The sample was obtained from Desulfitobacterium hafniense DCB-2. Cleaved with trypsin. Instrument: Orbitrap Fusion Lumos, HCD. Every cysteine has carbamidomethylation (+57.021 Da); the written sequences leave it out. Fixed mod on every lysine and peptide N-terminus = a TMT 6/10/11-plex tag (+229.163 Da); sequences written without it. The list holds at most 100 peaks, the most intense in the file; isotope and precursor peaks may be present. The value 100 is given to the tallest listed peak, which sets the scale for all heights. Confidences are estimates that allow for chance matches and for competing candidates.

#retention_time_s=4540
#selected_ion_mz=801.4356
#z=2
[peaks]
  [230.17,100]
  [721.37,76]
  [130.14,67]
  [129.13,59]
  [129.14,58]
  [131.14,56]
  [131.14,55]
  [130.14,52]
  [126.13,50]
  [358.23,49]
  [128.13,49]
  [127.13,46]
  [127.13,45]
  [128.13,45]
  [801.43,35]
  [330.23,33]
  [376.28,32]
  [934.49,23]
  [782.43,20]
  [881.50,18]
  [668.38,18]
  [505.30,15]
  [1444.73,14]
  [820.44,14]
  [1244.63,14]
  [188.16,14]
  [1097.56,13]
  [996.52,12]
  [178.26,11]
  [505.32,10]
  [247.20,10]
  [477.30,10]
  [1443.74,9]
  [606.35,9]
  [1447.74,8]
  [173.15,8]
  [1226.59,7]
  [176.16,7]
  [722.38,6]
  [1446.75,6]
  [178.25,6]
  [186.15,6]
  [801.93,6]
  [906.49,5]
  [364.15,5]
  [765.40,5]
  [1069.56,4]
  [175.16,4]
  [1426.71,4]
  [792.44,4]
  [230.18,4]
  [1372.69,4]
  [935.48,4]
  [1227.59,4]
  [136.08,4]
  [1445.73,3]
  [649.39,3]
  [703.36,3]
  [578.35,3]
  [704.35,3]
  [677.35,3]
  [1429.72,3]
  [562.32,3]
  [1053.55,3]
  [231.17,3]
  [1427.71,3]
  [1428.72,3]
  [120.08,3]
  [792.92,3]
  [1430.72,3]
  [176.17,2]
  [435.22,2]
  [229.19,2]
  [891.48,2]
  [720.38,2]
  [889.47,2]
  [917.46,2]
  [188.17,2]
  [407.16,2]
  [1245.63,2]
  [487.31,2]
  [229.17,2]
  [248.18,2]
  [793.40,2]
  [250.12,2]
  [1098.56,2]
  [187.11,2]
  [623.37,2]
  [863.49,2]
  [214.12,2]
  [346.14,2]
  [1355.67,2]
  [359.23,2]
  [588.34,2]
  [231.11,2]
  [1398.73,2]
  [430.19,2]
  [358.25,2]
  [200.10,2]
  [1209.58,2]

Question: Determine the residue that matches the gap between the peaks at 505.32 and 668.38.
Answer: Difference 163.06, in line with tyrosine (Y) (residue mass 163.06).

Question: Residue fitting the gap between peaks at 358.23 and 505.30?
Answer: That is a gap of 147.07, so it matches phenylalanine (F) (residue mass 147.07).

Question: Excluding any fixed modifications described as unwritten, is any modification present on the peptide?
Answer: No modifications to list.

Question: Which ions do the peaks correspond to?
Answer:
- cleaved tag, 230.17
- b4, 721.37
- reporter ion, 130.14
- reporter ion, 129.13
- reporter ion, 129.14
- reporter ion, 131.14
- reporter ion, 131.14
- reporter ion, 130.14
- reporter ion, 126.13
- b1, 358.23
- reporter ion, 128.13
- reporter ion, 127.13
- reporter ion, 127.13
- reporter ion, 128.13
- precursor++, 801.43
- a1, 330.23
- y1, 376.28
- b6, 934.49
- y4, 782.43
- y5, 881.50
- y3, 668.38
- b2, 505.30
- b5, 820.44
- y8, 1244.63
- y6, 996.52
- y2, 505.32
- a2, 477.30
- b3, 606.35
- b8, 1226.59
- b4 isotope, 722.38
- precursor++ isotope, 801.93
- a6, 906.49
- internal FTD, 364.15
- y4-NH3, 765.40
- a5, 792.44
- b6 isotope, 935.48
- b8 isotope, 1227.59
- imm. Y, 136.08
- b4-H2O, 703.36
- a3, 578.35
- b4-NH3, 704.35
- cleaved tag isotope, 231.17
- imm. F, 120.08
- precursor-NH3++, 792.92
- b6-NH3, 917.46
- internal NYE, 407.16
- y8 isotope, 1245.63
- y2-H2O, 487.31
- y5-H2O, 863.49
- internal VN, 214.12
- internal FTD-H2O, 346.14
- b1 isotope, 359.23
- b3-H2O, 588.34
- internal TDVN, 430.19
- b8-NH3, 1209.58

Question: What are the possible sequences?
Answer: QFTDVNYEK - 0.99